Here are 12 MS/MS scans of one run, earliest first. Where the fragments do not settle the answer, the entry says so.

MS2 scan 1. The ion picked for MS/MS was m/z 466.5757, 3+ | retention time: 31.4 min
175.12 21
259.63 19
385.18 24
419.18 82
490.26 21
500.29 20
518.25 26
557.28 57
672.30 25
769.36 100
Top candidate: unassigned

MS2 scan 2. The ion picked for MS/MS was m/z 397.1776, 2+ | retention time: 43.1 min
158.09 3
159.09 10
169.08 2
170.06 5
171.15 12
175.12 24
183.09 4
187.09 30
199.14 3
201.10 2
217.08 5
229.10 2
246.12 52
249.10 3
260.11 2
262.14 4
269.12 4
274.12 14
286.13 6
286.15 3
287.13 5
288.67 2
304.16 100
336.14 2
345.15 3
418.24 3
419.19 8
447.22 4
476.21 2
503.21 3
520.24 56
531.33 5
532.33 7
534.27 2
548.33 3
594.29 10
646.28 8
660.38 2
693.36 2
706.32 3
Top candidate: no reliable match

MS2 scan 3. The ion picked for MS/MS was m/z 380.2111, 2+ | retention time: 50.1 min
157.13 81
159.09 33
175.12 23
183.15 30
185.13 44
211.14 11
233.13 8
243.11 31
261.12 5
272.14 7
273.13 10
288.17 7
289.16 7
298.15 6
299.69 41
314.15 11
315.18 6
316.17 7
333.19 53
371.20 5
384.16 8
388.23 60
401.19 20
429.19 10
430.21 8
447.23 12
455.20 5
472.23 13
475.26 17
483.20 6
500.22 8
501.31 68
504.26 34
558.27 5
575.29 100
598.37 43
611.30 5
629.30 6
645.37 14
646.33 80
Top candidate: LAAGNWK
Posterior probability: 90%
Fragment assignments:
y2 333.19
y3 447.23
y4 504.26
y5 575.29
y6 646.33
b2 185.13
y2-H2O 315.18
y2-NH3 316.17
y3-NH3 430.21
y5-NH3 558.27
y6-NH3 629.30
a2 157.13
precursor-H2O²⁺ 371.20
int. AGN 243.11
int. AAGN 314.15
int. AGNW 429.19
immonium W 159.09

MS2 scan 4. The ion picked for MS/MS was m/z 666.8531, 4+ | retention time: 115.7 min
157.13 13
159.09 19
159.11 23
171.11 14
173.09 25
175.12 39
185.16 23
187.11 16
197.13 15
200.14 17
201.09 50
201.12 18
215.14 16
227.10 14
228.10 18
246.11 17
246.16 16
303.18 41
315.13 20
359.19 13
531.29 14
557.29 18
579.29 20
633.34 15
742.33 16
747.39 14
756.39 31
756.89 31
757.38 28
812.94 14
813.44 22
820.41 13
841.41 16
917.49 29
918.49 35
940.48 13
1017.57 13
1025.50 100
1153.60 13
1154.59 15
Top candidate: no confident match
Part of the spectrum fits: AENLDGAAVVVISSAIKPGNPELDGAR, charge 4, m/z 666.60; its peaks: y1 175.12, b2 201.09, y2 246.16, y3 303.18, b3 315.13, y5 531.29, b8 742.33, y7 757.38, b9 841.41, b10 940.48, y10 1025.50

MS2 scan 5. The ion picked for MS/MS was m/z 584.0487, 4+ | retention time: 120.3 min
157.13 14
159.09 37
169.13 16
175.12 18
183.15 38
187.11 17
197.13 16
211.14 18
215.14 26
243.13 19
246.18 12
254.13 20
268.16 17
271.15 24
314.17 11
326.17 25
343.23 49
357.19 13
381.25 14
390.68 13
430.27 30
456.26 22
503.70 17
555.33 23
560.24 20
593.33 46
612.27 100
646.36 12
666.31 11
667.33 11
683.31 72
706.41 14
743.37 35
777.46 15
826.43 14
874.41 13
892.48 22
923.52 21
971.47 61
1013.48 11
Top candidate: no peptide assigned
Part of the spectrum fits: VGLWVVQPMYQGTFK, charge 3, m/z 584.98; its peaks: b4 456.26, b5 555.33, y6 743.37, y7 874.41, y8 971.47

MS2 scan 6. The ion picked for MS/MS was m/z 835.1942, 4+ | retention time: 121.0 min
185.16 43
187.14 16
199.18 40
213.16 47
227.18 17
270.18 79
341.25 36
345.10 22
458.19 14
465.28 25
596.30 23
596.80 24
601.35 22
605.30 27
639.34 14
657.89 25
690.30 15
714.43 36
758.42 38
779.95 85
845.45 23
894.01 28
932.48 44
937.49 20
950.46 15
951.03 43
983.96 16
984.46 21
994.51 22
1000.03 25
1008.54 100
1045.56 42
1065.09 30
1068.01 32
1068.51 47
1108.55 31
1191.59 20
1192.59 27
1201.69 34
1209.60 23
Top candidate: no reliable match

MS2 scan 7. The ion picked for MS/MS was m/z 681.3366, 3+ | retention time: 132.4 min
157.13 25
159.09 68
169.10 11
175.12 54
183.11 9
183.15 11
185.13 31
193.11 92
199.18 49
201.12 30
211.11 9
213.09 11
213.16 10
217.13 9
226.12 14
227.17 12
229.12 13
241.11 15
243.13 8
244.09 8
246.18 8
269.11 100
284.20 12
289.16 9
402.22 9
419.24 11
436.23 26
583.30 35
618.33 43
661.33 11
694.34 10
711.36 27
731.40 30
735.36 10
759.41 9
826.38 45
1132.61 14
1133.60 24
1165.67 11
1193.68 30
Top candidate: unidentified

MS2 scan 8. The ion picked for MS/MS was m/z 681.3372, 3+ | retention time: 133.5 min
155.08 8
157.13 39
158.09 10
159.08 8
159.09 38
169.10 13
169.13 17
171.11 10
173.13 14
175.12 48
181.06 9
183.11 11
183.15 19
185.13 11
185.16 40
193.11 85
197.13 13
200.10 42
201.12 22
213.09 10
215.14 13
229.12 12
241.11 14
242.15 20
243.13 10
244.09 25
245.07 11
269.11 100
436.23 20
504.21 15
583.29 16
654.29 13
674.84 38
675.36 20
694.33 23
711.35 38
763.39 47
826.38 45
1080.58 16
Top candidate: no peptide assigned

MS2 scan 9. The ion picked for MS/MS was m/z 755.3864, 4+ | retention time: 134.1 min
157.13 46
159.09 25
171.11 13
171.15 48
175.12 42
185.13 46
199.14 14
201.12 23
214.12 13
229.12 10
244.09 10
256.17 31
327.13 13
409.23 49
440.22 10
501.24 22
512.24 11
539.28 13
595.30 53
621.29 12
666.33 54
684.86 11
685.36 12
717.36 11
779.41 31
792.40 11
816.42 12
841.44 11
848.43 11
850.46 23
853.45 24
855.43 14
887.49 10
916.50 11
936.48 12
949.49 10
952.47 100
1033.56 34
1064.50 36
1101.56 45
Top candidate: unknown

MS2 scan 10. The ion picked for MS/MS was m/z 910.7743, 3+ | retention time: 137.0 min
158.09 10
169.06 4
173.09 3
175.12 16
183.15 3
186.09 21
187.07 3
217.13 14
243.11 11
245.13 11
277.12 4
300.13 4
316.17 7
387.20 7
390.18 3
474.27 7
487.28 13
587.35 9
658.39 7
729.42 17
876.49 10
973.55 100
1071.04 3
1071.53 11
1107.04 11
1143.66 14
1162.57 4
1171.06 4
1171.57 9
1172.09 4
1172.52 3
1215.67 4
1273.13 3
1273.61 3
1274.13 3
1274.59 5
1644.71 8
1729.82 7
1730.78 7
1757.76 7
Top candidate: not identified

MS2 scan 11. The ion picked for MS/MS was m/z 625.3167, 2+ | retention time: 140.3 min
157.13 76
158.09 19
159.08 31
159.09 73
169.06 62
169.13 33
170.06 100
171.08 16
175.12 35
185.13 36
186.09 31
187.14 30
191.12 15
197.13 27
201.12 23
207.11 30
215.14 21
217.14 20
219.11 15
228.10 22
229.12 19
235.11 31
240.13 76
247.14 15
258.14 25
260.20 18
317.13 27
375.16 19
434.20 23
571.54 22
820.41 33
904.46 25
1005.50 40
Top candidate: none found

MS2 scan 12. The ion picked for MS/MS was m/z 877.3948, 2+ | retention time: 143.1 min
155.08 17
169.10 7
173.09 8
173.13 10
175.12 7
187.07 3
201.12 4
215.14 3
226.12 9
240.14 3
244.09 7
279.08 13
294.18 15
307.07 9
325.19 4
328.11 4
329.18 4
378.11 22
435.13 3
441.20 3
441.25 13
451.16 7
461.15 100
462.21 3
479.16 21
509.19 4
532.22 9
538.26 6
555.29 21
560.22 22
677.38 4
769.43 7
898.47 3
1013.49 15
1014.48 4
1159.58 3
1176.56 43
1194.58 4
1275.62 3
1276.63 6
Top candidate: no confident match

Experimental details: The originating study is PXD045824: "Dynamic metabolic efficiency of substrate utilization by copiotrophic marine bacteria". Organisms in this study: Alteromonas macleodii and Ruegeria pomeroyi DSS-3. The sample: strain: DSS-3; material: cells; medium: acetate. Proteins were digested with trypsin. Data were collected on Orbitrap Fusion.